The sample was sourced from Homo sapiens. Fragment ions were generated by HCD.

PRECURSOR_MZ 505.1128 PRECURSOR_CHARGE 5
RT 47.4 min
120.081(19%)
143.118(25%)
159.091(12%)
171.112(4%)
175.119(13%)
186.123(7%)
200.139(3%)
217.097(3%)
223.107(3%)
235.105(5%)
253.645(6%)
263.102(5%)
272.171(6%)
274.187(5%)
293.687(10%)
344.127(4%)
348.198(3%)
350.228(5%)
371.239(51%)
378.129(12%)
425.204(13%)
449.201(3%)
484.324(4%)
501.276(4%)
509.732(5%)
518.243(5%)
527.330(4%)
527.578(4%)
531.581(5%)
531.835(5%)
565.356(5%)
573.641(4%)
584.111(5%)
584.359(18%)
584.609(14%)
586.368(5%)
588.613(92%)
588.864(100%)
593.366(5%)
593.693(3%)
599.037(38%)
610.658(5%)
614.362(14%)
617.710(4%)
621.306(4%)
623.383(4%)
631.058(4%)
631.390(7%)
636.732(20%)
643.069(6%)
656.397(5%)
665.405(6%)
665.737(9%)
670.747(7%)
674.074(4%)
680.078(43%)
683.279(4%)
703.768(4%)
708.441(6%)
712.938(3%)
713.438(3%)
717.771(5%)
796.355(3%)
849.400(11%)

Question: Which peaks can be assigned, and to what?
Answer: 175.119 is y1 +R | 274.187 is y2 +V | 371.239 is y3 +P | 186.123 is y3++ | 484.324 is y4 +L | 656.397 is y11++ | 712.938 is y12++ +L | 565.356 is y14+++ +LR | 599.037 is y15+++ +T | 636.732 is y16+++ +L | 171.112 is b2 +GL | 501.276 is b5 +SRS | 614.362 is b6 +L | 680.078 is b18+++ | 717.771 is b19+++ +L | 143.118 is a2 | 586.368 is a6 | 713.438 is y12++ M+1

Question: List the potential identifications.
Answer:
1. GLSRSLLTLRLSKNRITQLPVR [very strong]

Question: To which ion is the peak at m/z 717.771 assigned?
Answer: The ion b19+++ gives the peak at m/z 717.771; it corresponds to the first 19 residues (GLSRSLLTLRLSKNRITQL), charge 3+.

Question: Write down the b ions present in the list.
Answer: b2, b5, b6, b18 and b19.

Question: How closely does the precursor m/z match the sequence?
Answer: The calculated m/z is 505.1141, so the error is -2.5 ppm.